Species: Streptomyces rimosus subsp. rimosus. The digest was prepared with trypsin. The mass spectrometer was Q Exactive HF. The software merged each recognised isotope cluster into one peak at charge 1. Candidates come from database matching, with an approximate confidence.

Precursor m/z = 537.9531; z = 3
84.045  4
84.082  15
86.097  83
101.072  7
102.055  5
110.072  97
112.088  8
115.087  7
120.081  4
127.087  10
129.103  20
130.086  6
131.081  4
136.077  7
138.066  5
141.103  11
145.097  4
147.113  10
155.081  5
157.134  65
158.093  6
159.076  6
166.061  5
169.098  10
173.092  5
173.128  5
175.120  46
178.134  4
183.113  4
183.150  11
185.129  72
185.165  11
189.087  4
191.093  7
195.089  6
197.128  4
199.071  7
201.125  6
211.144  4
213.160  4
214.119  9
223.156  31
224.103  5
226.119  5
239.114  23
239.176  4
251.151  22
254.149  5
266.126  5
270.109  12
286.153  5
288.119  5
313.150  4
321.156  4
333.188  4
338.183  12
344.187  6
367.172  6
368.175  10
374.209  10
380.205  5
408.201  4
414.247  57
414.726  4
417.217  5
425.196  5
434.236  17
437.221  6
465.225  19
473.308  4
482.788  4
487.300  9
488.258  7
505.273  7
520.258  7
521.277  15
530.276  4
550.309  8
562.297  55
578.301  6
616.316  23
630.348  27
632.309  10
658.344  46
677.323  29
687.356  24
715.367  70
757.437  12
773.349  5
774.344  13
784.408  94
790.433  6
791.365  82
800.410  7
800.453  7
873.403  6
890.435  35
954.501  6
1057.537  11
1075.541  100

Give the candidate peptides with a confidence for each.
* HIVGGGHGLPAGAAGGQR (prob. 0.99)

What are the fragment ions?
  175.120 y1
  417.217 y4
  488.258 y5
  616.316 y7
  687.356 y8
  344.187 y8²⁺
  784.408 y9
  954.501 y11
  251.151 b2
  521.277 b6
  658.344 b7
  715.367 b8
  414.726 b9²⁺
  158.093 y1-NH3
  286.153 y2-NH3
  223.156 a2
  630.348 a7
  214.119 internal-VGG
  226.119 internal-PAG
  84.045 Q-NH3 immonium
  86.097 L/I immonium
  101.072 Q immonium
  110.072 H immonium
  112.088 R-NH3 immonium

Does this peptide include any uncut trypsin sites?
No.

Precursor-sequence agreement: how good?
The m/z calculates to 537.9536, so the error is -0.9 ppm.

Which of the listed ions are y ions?
y1, y4, y5, y7, y8, y9 and y11.

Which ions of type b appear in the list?
b2, b6, b7, b8 and b9.